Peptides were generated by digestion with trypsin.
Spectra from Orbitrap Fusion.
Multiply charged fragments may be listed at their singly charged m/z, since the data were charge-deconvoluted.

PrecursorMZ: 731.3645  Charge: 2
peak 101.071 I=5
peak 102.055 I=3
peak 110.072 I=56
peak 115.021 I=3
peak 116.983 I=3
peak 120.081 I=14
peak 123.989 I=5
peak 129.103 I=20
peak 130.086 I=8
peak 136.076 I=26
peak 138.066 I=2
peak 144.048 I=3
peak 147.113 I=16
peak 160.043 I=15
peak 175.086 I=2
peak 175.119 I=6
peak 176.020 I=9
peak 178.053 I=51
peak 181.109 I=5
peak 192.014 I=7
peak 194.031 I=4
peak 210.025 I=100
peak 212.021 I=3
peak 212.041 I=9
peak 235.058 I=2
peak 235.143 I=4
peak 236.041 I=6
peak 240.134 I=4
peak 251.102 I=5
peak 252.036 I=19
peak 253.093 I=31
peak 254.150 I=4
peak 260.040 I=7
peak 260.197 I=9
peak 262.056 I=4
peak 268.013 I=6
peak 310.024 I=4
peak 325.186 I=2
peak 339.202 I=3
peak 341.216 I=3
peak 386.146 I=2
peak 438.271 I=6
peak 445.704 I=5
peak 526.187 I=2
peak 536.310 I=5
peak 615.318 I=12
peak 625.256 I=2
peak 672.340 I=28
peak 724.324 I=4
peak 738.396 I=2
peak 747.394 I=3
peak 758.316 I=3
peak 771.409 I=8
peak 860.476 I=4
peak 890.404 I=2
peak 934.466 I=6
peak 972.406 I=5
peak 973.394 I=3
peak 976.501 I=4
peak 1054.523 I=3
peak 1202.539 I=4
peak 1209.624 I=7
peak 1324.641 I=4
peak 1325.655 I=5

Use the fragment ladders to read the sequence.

From precursor m/z 731.3645 and charge 2+, the neutral mass comes to 1460.714 Da.

y series, read from the C-terminus, beginning at water plus a proton (19.018):
y1 147.113: +128.095 = K
y2 260.197: +113.084 = L/I
y4 536.310: +276.113 = a gap that could be E + F
y6 738.396: +202.086 = a gap that could be A + M, or T + T
y? 1209.624: +471.228 = a gap that this step does not resolve
y? 1324.641: +115.017 = D
Step from the last y ion to MH+: 137.08 = H

We read the b series from the N-terminus, starting from a proton (1.007):
b2 253.093: +252.086 = a gap that could be D + H
b? 526.187: +273.094 = a gap that could be S + W
b? 625.256: +99.069 = V
b? 724.324: +99.068 = V
b? 1202.539: +478.215 = a gap that this step does not resolve
How far from the last b ion to MH+ minus water? 241.17 = a gap that could be K + L/I

The steps fix HD[273.094]VV[202.086][276.113]LK, where a mass stands for residues that they leave open. Read L as L or I.

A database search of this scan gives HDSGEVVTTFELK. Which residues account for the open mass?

The gap of 273.094 is SGE, calculated 273.096.
The gap of 202.086 is TT, calculated 202.095.
The gap of 276.113 is FE, calculated 276.111.
Calculated mass 1460.715 Da; observed 1460.714 Da.

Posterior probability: 99%
What each peak is:
mz,ion
102.055,imm E
110.072,imm H
120.081,imm F
129.103,y1-H2O
130.086,y1-NH3
147.113,y1
253.093,b2
260.197,y2
526.187,b5
536.310,y4
625.256,b6
724.324,b7
738.396,y6
1202.539,b11
1209.624,y11
1324.641,y12
1325.655,y12 iso1